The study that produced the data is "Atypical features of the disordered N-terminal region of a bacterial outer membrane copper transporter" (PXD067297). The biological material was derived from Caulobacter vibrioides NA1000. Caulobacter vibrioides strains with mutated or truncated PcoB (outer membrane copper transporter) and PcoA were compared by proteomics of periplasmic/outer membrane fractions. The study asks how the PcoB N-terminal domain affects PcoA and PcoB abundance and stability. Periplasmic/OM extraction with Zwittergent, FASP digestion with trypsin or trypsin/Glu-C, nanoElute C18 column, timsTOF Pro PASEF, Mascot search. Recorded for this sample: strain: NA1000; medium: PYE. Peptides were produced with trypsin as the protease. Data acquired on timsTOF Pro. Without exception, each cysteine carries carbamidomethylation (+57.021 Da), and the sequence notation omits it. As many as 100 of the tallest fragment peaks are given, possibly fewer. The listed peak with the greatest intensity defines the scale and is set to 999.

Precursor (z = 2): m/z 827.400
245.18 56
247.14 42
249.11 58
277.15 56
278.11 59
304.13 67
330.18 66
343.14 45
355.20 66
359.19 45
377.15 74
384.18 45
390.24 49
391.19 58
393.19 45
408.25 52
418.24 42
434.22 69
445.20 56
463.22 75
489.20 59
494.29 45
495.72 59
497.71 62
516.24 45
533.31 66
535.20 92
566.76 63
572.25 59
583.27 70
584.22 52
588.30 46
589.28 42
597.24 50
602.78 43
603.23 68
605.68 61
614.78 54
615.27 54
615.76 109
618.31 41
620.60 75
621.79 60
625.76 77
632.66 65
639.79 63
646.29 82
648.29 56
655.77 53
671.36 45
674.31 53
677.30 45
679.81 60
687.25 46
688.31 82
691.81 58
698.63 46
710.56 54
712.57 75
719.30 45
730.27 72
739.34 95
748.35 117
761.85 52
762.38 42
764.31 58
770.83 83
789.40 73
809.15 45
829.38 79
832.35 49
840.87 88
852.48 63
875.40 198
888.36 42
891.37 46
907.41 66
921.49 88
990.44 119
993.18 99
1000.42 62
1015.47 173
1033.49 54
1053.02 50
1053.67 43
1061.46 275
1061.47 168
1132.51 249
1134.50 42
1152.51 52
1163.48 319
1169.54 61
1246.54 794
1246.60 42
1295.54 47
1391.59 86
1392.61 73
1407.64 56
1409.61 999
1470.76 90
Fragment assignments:
245.18 → y2
408.25 → y3
1407.64 → y14
247.14 → b2
646.29 → b7
875.40 → b9
990.44 → b10
1061.47 → b11
1132.51 → b12
1246.54 → b13
1409.61 → b14
390.24 → y3-H2O
762.38 → y7-NH3
1391.59 → b14-H2O
1392.61 → b14-NH3
572.25 → int. PGGMTQ
Putative peptide: VFGPGGMTQDAANYLL 0.99
Elemental formula: C74H112N18O23S | Theoretical neutral mass: 1652.7868 Da | Explained intensity: 35% | Cleavages seen: 8 of 15 | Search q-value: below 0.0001 | Protein: TonB-dependent outer membrane receptor ChvT (chvT, A0A0H3CCA6) | Organism: Caulobacter vibrioides | Measured neutral mass: 1652.785 Da | Termini: one end was not made by the enzyme | Order not shown by the fragments: V1-F2, G3-M7, T8-Q9